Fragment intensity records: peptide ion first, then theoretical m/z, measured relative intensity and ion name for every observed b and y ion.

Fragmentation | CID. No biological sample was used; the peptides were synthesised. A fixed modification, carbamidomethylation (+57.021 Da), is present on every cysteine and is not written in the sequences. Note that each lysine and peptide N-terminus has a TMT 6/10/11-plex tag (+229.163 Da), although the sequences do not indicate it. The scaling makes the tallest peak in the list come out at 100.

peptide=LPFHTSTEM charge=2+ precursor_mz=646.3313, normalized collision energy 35
279.101/2 "y2";
343.254/9 "b1";
362.721/8 "b4^2";
380.149/2 "y3";
413.245/23 "b5^2";
426.681/1 "y7^2";
456.761/6 "b6^2";
467.181/3 "y4";
475.208/2 "y8^2";
507.285/14 "b7^2";
568.228/5 "y5";
571.806/100 "b8^2";
587.375/14 "b3";
705.287/5 "y6";
724.434/23 "b4";
825.482/12 "b5";
912.514/5 "b6";
949.408/8 "y8";
1013.562/3 "b7"

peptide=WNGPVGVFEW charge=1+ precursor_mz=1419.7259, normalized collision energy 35
416.250/1 "b1";
530.292/10 "b2";
587.314/8 "b3";
684.367/1 "b4";
783.435/16 "b5";
833.419/5 "y7";
840.457/27 "b6";
890.441/3 "y8";
939.525/47 "b7";
1004.484/3 "y9";
1086.593/32 "b8";
1215.636/100 "b9"

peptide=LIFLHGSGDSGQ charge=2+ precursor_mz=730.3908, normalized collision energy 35
291.130/2 "y3";
343.254/9 "b1";
406.157/2 "y4";
429.191/2 "y9^2";
455.789/9 "b6^2";
456.338/16 "b2";
463.178/3 "y5";
499.305/11 "b7^2";
502.725/1 "y10^2";
527.816/7 "b8^2";
550.210/8 "y6";
559.267/5 "y11^2";
585.329/100 "b9^2";
603.407/27 "b3";
607.232/33 "y7";
628.845/39 "b10^2";
657.356/76 "b11^2";
744.291/17 "y8";
853.550/58 "b5";
857.375/6 "y9";
910.571/13 "b6";
997.603/10 "b7";
1004.443/8 "y10";
1054.625/2 "b8";
1117.527/6 "y11";
1169.652/5 "b9";
1313.705/4 "b11"

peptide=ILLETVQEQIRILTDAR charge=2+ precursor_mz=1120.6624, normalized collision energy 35
343.254/3 "b1";
456.338/4 "b2";
569.422/4 "b3";
575.315/2 "y5";
688.399/5 "y6";
698.465/7 "b4";
771.934/2 "y13^2";
776.967/1 "b11^2";
799.513/4 "b5";
833.509/5 "b12^2";
844.500/2 "y7";
890.051/4 "b13^2";
898.581/4 "b6";
940.575/4 "b14^2";
949.539/7 "y16^2";
957.584/2 "y8";
998.088/16 "b15^2";
1026.640/13 "b7";
1033.607/15 "b16^2";
1085.643/13 "y9";
1155.682/4 "b8";
1283.741/4 "b9";
1342.744/2 "y11";
1396.825/3 "b10";
1441.812/1 "y12";
1542.860/5 "y13";
1552.926/4 "b11";
1666.010/4 "b12";
1779.094/4 "b13";
1784.986/1 "y15";
1880.142/2 "b14";
1898.071/4 "y16";
1995.169/100 "b15"

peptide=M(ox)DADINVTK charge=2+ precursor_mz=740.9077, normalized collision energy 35
376.276/21 "y1";
377.206/11 "b1";
402.263/1 "y5^2";
477.323/33 "y2";
492.233/36 "b2";
563.270/7 "b3";
576.392/11 "y3";
678.297/65 "b4";
690.435/26 "y4";
791.381/13 "b5";
803.519/100 "y5";
905.424/8 "b6";
918.546/11 "y6";
989.583/55 "y7";
1004.492/13 "b7";
1104.610/15 "y8";
1105.540/18 "b8"

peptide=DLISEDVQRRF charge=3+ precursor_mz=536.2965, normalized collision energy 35
322.187/3 "y2";
345.197/12 "b1";
353.211/100 "y5^2";
410.725/27 "y6^2";
458.281/15 "b2";
475.246/3 "y7^2";
518.762/3 "y8^2";
571.365/21 "b3";
631.846/21 "y10^2";
643.351/9 "b9^2";
658.397/9 "b4";
787.440/15 "b5";
902.467/48 "b6"

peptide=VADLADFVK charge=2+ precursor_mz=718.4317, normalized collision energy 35
329.239/19 "b1";
376.276/32 "y1";
400.276/12 "b2";
475.344/11 "y2";
515.303/100 "b3";
622.413/96 "y3";
628.387/16 "b4";
699.424/17 "b5";
737.440/16 "y4";
808.477/21 "y5";
814.451/86 "b6";
921.561/75 "y6";
961.519/14 "b7";
1036.588/14 "y7";
1060.588/22 "b8";
1107.625/28 "y8"

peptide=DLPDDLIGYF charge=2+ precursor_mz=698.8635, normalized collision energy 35
329.150/4 "y2";
386.171/13 "y3";
458.281/3 "b2";
499.255/7 "y4";
612.339/1 "y5";
670.361/100 "b4";
785.388/3 "b5";
898.472/13 "b6";
939.446/3 "y8";
1011.556/34 "b7";
1068.578/37 "b8";
1231.641/1 "b9"

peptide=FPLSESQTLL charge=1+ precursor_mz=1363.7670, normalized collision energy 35
474.292/2 "y4";
587.375/13 "b3";
674.407/11 "b4";
803.450/36 "b5";
890.482/18 "y8";
987.536/30 "y9";
1018.541/47 "b7";
1119.588/81 "b8";
1232.672/100 "b9"